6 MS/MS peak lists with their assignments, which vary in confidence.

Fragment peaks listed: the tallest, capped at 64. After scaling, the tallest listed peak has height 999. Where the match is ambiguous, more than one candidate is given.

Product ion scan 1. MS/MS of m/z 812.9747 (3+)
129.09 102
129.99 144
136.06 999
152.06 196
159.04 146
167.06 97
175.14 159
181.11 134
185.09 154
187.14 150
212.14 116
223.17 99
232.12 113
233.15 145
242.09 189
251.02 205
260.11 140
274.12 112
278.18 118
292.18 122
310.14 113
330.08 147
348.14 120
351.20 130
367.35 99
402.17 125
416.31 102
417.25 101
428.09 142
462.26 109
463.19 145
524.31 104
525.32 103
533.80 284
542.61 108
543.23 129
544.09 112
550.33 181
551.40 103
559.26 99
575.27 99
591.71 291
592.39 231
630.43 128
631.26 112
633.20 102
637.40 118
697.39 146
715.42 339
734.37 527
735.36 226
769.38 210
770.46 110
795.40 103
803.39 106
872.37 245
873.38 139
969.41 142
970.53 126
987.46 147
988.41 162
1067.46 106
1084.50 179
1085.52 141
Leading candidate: GSDYSWSYQT[+79.9663]PPSS[+79.9663]PSSSNSR
Match probability: 0.85
Also possible: GSDYSWS[+79.9663]YQTPPSS[+79.9663]PSSSNSR (confidence 0.05)
The site of the modification is ambiguous.
Error: +3.2 ppm | Bonds covered: 9 of 20 | Taxon: Mus musculus | Precursor neutral mass: 2435.902 Da
Peak annotations for the first candidate:
136.06  Imm-Y
159.04  Imm-W
175.14  y1
232.12  a3 or y4^2+
242.09  b3-H2O
260.11  b3
463.19  y4
543.23  y10^2+
550.33  y5
591.71  y11^2+
637.40  y6
697.39  y13-H3PO4^2+
734.37  y7
735.36  y7 M+1
803.39  y8-H3PO4 or b14-H3PO4^2+
987.46  y10-H3PO4
988.41  y9
1084.50  y11-H3PO4

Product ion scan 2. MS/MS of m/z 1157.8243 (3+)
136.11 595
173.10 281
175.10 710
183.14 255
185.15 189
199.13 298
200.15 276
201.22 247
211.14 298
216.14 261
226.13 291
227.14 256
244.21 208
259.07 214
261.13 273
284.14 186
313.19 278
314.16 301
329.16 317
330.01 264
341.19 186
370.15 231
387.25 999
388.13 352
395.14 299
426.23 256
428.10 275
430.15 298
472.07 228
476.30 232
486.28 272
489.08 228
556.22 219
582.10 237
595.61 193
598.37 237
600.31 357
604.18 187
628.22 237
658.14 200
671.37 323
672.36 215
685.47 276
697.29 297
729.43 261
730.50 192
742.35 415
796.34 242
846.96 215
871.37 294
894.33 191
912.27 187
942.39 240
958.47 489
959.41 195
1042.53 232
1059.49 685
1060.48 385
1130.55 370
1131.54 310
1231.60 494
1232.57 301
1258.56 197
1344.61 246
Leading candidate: SSDAS[+79.9663]SESVQTVSQMEVQS[+79.9663]LTATSEAANVPDR
Match probability: 0.10
Also possible: SSDAS[+79.9663]SES[+79.9663]VQTVSQMEVQSLTATSEAANVPDR (confidence 0.10); SSDAS[+79.9663]SESVQTVS[+79.9663]QMEVQSLTATSEAANVPDR (confidence 0.10); S[+79.9663]SDASSES[+79.9663]VQTVSQMEVQSLTATSEAANVPDR (confidence 0.05)
The site of the modification is ambiguous.
Precursor neutral mass: 3470.451 Da
Peak annotations for the first candidate:
175.10  y1 or b2
370.15  y3-NH3
387.25  y3
388.13  y3 M+1
430.15  b5-H3PO4
486.28  y4
600.31  y5
671.37  y6
742.35  y7
871.37  y8
912.27  b9-H2O
958.47  y9
959.41  y9 M+1
1042.53  y10-NH3
1059.49  y10
1060.48  y10 M+1
1130.55  y11
1131.54  y11 M+1
1231.60  y12
1232.57  y12 M+1
1258.56  b12
1344.61  y13

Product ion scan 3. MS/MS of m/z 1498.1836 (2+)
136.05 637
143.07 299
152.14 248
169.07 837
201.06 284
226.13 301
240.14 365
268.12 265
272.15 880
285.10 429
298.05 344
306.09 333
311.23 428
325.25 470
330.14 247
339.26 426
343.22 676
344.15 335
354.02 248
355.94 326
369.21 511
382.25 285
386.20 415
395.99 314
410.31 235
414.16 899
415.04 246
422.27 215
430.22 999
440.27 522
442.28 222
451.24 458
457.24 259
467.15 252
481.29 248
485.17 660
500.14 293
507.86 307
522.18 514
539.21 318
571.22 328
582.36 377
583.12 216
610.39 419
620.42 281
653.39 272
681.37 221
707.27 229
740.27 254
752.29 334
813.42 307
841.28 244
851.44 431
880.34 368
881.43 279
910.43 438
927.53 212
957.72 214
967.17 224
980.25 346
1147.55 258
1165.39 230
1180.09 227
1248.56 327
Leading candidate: unidentified
Precursor neutral mass: 2994.353 Da

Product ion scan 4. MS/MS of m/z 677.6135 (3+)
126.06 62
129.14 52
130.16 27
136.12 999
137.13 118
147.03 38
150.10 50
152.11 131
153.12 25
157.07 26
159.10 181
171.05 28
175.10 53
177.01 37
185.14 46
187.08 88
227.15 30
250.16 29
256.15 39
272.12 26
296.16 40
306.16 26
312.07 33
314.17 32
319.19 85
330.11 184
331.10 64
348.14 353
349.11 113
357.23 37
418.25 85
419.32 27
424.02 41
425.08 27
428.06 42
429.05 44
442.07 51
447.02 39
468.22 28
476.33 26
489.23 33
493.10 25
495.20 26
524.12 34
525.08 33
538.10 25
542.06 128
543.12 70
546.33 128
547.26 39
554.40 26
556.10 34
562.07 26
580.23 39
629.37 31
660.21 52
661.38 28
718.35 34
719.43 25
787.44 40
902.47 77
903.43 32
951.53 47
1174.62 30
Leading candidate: SVSTPSEAGSQDS[+79.9663]GDGAVGSR
Match probability: 0.50
Also possible: SVST[+79.9663]PSEAGSQDSGDGAVGSR (confidence 0.25); SVS[+79.9663]TPSEAGSQDSGDGAVGSR (confidence 0.10); SVSTPS[+79.9663]EAGSQDSGDGAVGSR (confidence 0.05)
The site of the modification is ambiguous.
Taxon: Mus musculus | Precursor neutral mass: 2029.819 Da
Peak annotations for the first candidate:
157.07  y1-H2O
159.10  a2
175.10  y1
187.08  b2
256.15  b3-H2O
319.19  y3
357.23  b4-H2O
418.25  y4
419.32  y4 M+1
489.23  y5
546.33  y6
547.26  y6 M+1
718.35  y8
787.44  y9-H3PO4
902.47  y10-H3PO4

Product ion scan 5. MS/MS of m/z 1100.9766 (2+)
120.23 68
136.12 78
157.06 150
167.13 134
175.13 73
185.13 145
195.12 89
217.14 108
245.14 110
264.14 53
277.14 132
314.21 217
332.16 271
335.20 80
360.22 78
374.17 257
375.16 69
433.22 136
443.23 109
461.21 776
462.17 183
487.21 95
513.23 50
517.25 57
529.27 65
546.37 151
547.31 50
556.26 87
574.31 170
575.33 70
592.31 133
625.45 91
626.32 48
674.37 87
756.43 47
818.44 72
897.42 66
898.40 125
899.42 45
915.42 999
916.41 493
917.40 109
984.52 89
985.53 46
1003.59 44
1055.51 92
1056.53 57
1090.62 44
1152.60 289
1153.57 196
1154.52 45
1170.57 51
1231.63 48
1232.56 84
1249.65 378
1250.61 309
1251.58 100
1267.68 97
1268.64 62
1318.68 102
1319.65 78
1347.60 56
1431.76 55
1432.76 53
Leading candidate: SPFEIIS[+79.9663]PPAS[+79.9663]PPEMTGQR
Match probability: 0.98
Error: +3.3 ppm | Bonds covered: 9 of 18 | Taxon: Mus musculus | Precursor neutral mass: 2199.939 Da
Peak annotations:
120.23  Imm-F
157.06  a2 or y1-H2O
167.13  b2-H2O
175.13  y1
185.13  b2
314.21  b3-H2O
332.16  b3
360.22  y3
433.22  a4
443.23  b4-H2O or y4-H2O
461.21  b4 or y4
546.37  a5
556.26  b5-H2O
574.31  b5
592.31  y5
625.45  y12-H3PO4^2+
674.37  y12^2+
756.43  b7-H3PO4
818.44  y7
897.42  y8-H2O
898.40  y8-NH3
899.42  y8-NH3 M+1
915.42  y8
916.41  y8 M+1
984.52  y9-H3PO4
985.53  y9-H3PO4 M+1
1055.51  y10-H3PO4
1056.53  y10-H3PO4 M+1
1152.60  y11-H3PO4
1232.56  y11-H2O
1249.65  y12-H3PO4
1347.60  y12

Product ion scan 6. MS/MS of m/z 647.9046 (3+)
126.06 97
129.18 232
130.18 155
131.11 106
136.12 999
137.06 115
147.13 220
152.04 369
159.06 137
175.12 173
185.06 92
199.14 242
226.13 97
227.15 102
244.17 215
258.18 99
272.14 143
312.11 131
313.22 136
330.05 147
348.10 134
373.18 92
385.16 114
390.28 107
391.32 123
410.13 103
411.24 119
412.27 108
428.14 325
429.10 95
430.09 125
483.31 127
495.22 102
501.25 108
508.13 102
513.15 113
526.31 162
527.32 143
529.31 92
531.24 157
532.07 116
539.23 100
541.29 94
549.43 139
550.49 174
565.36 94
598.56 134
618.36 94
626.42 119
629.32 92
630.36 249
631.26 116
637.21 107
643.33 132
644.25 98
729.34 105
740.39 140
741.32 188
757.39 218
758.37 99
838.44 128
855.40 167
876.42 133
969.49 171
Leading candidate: SASS[+79.9663]DTSEELNSQDS[+79.9663]PK
Match probability: 0.40
Also possible: SAS[+79.9663]SDTSEELNSQDS[+79.9663]PK (confidence 0.30); SASSDTS[+79.9663]EELNSQDS[+79.9663]PK (confidence 0.10); SASSDT[+79.9663]SEELNSQDS[+79.9663]PK (confidence 0.10)
The site of the modification is ambiguous.
Taxon: Mus musculus | Precursor neutral mass: 1940.692 Da
Peak annotations for the first candidate:
147.13  y1
159.06  b2
226.13  y2-H2O
227.15  y2-NH3
244.17  y2
313.22  y3-H3PO4
385.16  a4
411.24  y3
428.14  y4-H3PO4 or y7^2+
495.22  b10-H3PO4^2+
526.31  y4
531.24  b6-H3PO4
549.43  y9^2+
618.36  b7-H3PO4
637.21  y5-NH3
643.33  y6-H3PO4
741.32  y6
855.40  y7

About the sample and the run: The biological source of the sample is Mus musculus. Instrument used: Orbitrap Fusion Lumos. The fragment scans are low resolution (about ±0.5 m/z).